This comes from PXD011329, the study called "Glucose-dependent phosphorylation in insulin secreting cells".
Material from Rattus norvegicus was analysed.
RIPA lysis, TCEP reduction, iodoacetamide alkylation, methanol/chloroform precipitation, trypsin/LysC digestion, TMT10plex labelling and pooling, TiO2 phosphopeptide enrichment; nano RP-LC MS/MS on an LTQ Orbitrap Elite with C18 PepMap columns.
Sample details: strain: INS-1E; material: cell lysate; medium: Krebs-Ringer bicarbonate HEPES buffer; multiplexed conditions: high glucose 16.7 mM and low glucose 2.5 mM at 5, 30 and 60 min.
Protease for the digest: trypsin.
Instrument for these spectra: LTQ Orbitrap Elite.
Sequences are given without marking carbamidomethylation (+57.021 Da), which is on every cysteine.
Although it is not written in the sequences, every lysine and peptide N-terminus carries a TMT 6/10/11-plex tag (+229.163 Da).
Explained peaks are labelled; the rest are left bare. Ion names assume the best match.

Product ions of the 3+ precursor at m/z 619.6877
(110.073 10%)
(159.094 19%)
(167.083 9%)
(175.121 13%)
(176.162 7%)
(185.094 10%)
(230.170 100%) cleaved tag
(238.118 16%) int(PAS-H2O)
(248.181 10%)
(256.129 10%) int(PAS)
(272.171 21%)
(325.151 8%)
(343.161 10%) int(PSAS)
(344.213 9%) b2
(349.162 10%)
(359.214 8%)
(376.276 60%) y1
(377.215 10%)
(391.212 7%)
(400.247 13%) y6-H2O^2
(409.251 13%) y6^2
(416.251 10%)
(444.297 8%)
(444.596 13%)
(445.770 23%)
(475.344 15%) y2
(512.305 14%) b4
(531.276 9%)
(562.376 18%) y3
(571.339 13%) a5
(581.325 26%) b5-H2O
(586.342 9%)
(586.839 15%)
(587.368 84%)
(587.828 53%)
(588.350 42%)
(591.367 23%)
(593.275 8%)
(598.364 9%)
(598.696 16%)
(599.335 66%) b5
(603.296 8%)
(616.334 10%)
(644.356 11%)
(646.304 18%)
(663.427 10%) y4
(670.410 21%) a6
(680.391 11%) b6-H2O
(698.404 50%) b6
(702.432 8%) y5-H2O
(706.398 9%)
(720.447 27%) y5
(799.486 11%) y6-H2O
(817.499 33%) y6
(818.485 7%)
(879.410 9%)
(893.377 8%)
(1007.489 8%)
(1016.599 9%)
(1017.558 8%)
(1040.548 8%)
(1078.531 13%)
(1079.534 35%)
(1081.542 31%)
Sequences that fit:
1. GGPASVPSASPGTSVK (confidence 0.99)
Modified residues: only the fixed ones | Calculated monoisotopic mass: 1856.0409 Da | Error: +0.2 ppm | Explained intensity: 46% | Cleavages seen: 10 of 15 | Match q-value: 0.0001 | Residues whose order the peaks leave open: G1-G2, P3-A4, P7-S10